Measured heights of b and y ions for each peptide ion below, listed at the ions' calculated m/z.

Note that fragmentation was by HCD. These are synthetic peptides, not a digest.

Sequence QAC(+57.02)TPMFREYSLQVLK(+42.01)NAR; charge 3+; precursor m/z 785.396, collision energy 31
175.119 <100> [y1] 200.103 <80> [b2] 246.156 <20> [y2] 322.198 <20> [y5^2+] 360.134 <50> [b3]
360.199 <60> [y3] 530.305 <180> [y4] 643.389 <240> [y5] 742.457 <270> [y6] 759.923 <20> [y12^2+]
833.457 <50> [y13^2+] 870.516 <150> [y7] 898.977 <60> [y14^2+] 947.504 <1000> [y15^2+] 983.600 <70> [y8]
998.028 <210> [y16^2+] 1070.632 <70> [y9] 1078.043 <450> [y17^2+] 1113.562 <150> [y18^2+]

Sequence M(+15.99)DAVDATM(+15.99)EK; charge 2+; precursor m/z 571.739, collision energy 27
147.113 <30> [y1] 263.070 <690> [b2] 276.155 <30> [y2] 334.107 <850> [b3] 423.191 <70> [y3]
433.175 <210> [b4] 524.238 <150> [y4] 548.202 <60> [b5] 595.276 <270> [y5] 619.239 <20> [b6]
710.303 <1000> [y6] 720.287 <10> [b7] 809.371 <640> [y7] 880.408 <340> [y8] 995.435 <120> [y9]

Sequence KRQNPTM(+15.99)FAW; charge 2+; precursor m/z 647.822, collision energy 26
205.097 <135> [y1] 276.134 <81> [y2] 423.203 <27> [y3] 436.724 <81> [b7^2+] 510.258 <243> [b8^2+]
527.305 <108> [b4] 545.777 <1000> [b9^2+] 725.405 <54> [b6] 768.339 <54> [y6] 872.441 <108> [b7]
1019.509 <54> [b8] 1090.546 <81> [b9]

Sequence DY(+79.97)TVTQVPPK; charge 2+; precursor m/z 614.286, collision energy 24
147.113 <30> [y1] 244.166 <80> [y2] 341.218 <1000> [y3] 359.064 <270> [b2] 440.287 <120> [y4]
460.112 <180> [b3] 559.180 <80> [b4] 568.345 <80> [y5] 660.228 <30> [b5] 669.393 <320> [y6]
768.461 <130> [y7] 788.286 <90> [b6] 869.509 <260> [y8] 887.355 <270> [b7] 984.407 <30> [b8]

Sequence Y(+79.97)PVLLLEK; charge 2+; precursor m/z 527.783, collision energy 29
147.113 <190> [y1] 276.155 <160> [y2] 341.090 <330> [b2] 389.239 <270> [y3] 406.268 <1000> [y7^2+]
440.158 <250> [b3] 502.324 <490> [y4] 553.242 <170> [b4] 615.408 <950> [y5] 666.326 <90> [b5]
714.476 <570> [y6] 779.410 <30> [b6] 811.529 <250> [y7] 908.453 <20> [b7]

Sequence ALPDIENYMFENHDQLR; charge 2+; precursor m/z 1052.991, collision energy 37
175.119 <330> [y1] 185.128 <170> [b2] 288.203 <170> [y2] 397.208 <140> [b4] 416.262 <920> [y3]
531.289 <210> [y4] 668.347 <370> [y5] 782.390 <570> [y6] 911.433 <520> [y7] 1058.501 <800> [y8]
1189.542 <1000> [y9] 1352.605 <570> [y10] 1466.648 <490> [y11] 1595.691 <320> [y12] 1920.854 <120> [y15]